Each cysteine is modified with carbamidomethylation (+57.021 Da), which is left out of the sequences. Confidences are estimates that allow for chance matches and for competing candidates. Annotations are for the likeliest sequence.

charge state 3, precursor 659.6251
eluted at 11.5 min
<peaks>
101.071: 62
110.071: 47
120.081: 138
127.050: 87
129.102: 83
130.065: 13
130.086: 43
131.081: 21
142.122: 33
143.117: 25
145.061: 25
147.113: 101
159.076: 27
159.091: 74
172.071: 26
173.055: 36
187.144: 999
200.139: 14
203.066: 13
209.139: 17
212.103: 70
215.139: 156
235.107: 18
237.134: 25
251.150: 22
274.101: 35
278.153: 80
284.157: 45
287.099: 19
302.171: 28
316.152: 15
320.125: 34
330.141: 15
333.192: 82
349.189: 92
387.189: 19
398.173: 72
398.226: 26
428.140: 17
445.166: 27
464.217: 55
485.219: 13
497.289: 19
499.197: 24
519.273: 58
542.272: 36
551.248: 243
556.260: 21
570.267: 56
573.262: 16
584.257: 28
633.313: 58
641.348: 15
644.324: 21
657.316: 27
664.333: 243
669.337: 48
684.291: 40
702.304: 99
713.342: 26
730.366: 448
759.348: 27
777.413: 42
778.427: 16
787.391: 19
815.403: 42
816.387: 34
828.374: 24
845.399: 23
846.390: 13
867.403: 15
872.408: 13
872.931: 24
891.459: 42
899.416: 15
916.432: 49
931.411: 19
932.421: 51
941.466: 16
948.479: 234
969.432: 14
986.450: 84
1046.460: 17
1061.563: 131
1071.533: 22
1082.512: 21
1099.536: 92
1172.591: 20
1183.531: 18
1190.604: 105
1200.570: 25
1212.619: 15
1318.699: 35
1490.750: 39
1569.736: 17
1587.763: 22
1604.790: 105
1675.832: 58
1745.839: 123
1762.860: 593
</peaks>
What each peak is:
730.366: y5
120.081: imm(F)
147.113: y1
129.102: y1-H2O
333.192: y2
159.091: imm(W)
633.313: y4
519.273: y3
570.267: b5
932.421: y7
669.337: b6
110.071: imm(H)
130.086: y1-NH3
173.055: b2
542.272: a5
320.125: b3
584.257: internal-PNWW
713.342: y5-NH3
145.061: a2
828.374: y6-NH3
499.197: internal-HVM(+15.99)D
845.399: y6
931.411: b8
497.289: internal-FIHV
1046.460: y8
867.403: b8-CH4SO
Best match: GDFIHVM(+15.99)DNSDPNWWK (prob. 0.99)
Mods: oxidation on M7
Formula: C89H121N23O27S
Matched intensity: 24%
Stretches of unproven order: G1-D2, I4-H5, M7-D8

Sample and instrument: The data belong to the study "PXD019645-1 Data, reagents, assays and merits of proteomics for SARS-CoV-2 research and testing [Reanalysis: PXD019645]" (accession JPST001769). Enzyme: trypsin. The measurements were made on Orbitrap Fusion Lumos.